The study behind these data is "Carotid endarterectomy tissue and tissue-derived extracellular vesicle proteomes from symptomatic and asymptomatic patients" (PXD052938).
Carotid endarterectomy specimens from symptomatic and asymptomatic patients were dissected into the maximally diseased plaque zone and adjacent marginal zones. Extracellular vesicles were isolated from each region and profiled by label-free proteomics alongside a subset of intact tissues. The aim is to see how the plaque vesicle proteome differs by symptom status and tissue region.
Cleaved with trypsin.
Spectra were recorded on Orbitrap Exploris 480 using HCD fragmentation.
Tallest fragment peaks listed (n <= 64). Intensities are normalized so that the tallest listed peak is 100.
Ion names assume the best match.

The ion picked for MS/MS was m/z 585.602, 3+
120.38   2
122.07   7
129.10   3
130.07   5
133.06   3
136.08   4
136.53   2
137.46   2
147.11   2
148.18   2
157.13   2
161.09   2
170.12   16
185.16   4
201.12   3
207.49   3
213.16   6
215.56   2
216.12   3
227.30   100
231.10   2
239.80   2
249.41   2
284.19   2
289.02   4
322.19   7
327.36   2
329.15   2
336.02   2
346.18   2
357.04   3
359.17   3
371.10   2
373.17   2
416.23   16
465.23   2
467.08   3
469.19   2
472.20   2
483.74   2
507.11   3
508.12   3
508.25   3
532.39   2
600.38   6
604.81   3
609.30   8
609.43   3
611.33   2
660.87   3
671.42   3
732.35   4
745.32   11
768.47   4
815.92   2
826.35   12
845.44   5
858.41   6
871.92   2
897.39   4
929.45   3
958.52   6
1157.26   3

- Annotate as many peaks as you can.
  322.19 y2; 508.25 y4; 609.30 y5; 826.35 y7; 897.39 y8; 745.32 b6; 373.17 b6^2; 858.41 b7; 929.45 b8; 465.23 b8^2

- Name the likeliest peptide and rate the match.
    DGRWTELAGC(+57.02)TADFR	99%

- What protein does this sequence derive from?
  Vesicular integral-membrane protein VIP36 (LMAN2, Q12907), residues 193 to 207.

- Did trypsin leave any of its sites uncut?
  1 missed: after R3.